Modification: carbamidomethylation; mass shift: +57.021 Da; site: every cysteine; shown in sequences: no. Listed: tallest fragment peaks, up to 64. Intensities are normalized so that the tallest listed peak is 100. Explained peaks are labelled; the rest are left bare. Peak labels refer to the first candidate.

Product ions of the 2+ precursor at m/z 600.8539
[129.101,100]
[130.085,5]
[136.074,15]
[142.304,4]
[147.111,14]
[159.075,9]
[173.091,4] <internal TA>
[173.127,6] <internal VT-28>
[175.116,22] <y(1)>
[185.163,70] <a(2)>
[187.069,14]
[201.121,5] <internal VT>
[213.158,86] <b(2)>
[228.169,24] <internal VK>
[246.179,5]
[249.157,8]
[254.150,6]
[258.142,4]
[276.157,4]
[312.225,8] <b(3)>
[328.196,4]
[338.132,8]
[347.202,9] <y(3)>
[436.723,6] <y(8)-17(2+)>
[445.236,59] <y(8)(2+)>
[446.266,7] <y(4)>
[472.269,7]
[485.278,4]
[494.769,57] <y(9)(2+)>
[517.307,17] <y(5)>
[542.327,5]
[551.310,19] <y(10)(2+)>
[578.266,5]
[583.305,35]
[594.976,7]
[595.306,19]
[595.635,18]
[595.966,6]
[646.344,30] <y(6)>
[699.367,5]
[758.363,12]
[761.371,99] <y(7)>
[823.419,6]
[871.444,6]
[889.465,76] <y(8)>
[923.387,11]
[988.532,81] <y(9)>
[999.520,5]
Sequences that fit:
1) VIVKDEAVTAR [0.99]
PTMs: none | Chemical formula: C52H93N15O17 | Explained intensity: 66% | Cleavages seen: 9 of 10 | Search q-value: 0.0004 | Residues the ladder does not order: T9-A10

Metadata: enzyme=trypsin. The instrument in this experiment was Orbitrap Exploris 480; ions were fragmented by HCD.